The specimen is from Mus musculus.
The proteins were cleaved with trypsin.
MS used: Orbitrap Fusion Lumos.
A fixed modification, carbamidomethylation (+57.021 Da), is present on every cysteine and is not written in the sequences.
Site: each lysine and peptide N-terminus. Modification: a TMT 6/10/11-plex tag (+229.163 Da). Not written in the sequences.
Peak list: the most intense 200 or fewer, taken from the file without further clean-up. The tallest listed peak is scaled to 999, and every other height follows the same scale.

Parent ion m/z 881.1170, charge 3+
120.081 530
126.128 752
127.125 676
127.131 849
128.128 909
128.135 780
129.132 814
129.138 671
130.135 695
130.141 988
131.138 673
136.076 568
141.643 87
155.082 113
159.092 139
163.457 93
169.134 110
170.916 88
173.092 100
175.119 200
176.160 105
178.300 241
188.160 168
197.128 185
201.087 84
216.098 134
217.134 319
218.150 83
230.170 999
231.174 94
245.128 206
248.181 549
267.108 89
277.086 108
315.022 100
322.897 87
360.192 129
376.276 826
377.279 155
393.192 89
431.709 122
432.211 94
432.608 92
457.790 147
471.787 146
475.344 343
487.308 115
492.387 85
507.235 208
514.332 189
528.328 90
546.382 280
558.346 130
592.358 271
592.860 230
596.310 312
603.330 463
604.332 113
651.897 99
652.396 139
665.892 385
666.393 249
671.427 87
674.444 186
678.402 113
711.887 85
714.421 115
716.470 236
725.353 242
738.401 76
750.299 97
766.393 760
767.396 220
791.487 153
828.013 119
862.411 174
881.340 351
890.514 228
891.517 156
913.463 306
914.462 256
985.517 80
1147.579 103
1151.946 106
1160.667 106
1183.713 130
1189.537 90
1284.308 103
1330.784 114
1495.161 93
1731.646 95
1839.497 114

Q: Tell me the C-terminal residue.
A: K, lysine.

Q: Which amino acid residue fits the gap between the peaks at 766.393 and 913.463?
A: The observed gap, 147.070, agrees with the residue mass of phenylalanine (F), 147.068.

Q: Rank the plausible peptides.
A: {"SASQYFM(+15.99)EAYNTISEQAVK": "confident"}

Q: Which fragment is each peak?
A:
120.081,Imm-F
126.128,reporter ion
127.125,reporter ion
127.131,reporter ion
128.128,reporter ion
128.135,reporter ion
129.132,reporter ion
129.138,reporter ion
130.135,reporter ion
130.141,reporter ion
131.138,reporter ion
136.076,Imm-Y
230.170,cleaved tag
231.174,cleaved tag iso1
376.276,y(1)
377.279,y(1) iso1
475.344,y(2)
546.382,y(3)
603.330,b(4)
604.332,b(4) iso1
674.444,y(4)
738.401,a(5)
766.393,b(5)
767.396,b(5) iso1
890.514,y(6)
891.517,y(6) iso1
913.463,b(6)
914.462,b(6) iso1
1189.537,b(8)

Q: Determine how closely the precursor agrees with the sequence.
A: Error +5.5 ppm vs. calculated m/z 881.1122.